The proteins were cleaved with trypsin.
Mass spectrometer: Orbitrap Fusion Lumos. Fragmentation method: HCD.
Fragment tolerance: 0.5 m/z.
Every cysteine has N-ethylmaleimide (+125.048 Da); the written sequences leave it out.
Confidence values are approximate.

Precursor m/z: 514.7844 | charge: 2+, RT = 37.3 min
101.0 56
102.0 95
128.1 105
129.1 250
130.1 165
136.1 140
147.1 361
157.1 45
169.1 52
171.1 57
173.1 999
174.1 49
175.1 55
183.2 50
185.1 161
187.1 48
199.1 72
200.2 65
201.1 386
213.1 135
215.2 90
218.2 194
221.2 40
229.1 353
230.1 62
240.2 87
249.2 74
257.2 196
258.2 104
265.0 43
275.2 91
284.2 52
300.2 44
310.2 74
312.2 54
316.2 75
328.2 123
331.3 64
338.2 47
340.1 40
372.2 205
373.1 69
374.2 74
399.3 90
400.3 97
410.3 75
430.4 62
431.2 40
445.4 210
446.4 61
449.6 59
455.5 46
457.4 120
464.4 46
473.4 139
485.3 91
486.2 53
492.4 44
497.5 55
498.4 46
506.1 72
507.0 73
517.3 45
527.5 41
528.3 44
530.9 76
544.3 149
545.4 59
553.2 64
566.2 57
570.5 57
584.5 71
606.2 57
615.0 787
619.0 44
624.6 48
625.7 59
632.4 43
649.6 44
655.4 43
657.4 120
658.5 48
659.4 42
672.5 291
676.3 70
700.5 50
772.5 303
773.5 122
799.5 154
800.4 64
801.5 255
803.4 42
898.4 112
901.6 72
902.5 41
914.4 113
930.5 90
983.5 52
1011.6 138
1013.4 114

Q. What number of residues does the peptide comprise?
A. 9 residues.

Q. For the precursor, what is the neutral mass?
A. The m/z less the proton mass (1.00728), all multiplied by 2, is 1027.554 Da.

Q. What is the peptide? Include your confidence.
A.
- (+26)-TEDIVAVQK 85%

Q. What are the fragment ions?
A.
128.1	b1
129.1	y1-H2O
147.1	y1
229.1	a2
257.2	b2
275.2	y2
372.2	b3
373.1	b3 iso1
374.2	y3
445.4	y4
446.4	y4 iso1
485.3	b4
544.3	y5
545.4	y5 iso1
655.4	b6
657.4	y6
658.5	y6 iso1
772.5	y7
773.5	y7 iso1
901.6	y8
902.5	y8 iso1